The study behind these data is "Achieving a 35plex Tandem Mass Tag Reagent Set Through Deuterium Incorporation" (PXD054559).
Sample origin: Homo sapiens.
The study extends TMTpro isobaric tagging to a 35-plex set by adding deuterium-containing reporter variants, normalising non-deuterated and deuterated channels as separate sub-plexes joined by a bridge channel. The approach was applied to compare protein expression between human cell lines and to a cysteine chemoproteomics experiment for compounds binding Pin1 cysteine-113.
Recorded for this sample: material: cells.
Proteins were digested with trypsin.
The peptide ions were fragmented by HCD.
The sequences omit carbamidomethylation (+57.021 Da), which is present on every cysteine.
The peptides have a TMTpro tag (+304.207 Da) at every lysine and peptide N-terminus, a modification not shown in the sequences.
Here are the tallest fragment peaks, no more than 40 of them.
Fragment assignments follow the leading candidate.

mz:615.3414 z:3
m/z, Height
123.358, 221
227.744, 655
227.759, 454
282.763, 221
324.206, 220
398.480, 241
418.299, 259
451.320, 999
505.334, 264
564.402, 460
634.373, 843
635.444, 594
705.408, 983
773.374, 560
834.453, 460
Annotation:
m/z 418.299: b1
m/z 451.320: y1
m/z 505.334: b2
m/z 564.402: y2
m/z 634.373: b3
m/z 635.444: y3
m/z 705.408: b4
m/z 834.453: b5
Best match: LSEAESQCALK
Reliability: almost certain, 99%
Close rivals: -
PTMs: only the fixed ones
Formula: C66[13C]14H136N16[15N]4O26S
Explained intensity: 65%
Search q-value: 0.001
Taxon: Homo sapiens
Neutral mass: 1843.002 Da